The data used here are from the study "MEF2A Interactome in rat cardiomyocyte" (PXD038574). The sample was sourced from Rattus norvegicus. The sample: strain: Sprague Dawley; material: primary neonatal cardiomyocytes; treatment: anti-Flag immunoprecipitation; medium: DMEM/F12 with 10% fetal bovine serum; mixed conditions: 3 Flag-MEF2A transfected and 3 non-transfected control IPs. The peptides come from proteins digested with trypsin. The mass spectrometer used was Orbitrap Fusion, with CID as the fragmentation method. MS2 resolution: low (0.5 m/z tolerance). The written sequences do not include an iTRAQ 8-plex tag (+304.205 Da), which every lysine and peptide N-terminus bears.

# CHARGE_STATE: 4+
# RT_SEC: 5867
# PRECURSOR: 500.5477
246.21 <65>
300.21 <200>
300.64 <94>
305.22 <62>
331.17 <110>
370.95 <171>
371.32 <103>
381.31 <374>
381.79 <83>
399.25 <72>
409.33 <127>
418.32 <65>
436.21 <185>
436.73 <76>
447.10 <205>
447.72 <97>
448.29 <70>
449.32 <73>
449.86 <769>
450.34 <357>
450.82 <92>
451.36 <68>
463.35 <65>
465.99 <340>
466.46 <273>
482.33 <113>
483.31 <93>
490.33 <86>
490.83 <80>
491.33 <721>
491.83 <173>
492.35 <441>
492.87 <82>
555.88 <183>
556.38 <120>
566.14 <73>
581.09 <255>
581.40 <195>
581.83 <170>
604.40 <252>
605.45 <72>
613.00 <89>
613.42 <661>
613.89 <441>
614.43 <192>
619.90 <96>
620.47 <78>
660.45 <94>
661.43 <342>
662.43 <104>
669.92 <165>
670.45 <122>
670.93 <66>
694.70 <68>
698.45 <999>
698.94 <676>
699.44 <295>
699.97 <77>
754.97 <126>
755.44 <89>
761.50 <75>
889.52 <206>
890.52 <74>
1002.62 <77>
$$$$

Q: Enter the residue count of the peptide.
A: Number of residues: 12.

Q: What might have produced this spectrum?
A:
1. WIGLDLVHGKPR [confident, 99%]

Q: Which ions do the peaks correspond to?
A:
- y4^2, 381.31
- y9^3, 447.10
- y5^2, 449.86
- a1, 463.35
- y10^3, 465.99
- b1, 491.33
- y7^2, 555.88
- b2, 604.40
- b2+i, 605.45
- y8^2, 613.42
- b8^2, 619.90
- b3, 661.43
- b3+i, 662.43
- y9^2, 669.92
- y10^2, 698.45
- y11^2, 754.97
- y4, 761.50
- b5, 889.52
- b5+i, 890.52
- b6, 1002.62

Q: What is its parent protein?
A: T-complex protein 1 subunit alpha (Tcp1, P28480), residues 485 to 496.

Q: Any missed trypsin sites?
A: It has none.

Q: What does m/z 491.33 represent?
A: m/z 491.33 is b1: the first residue (W), charge 1+.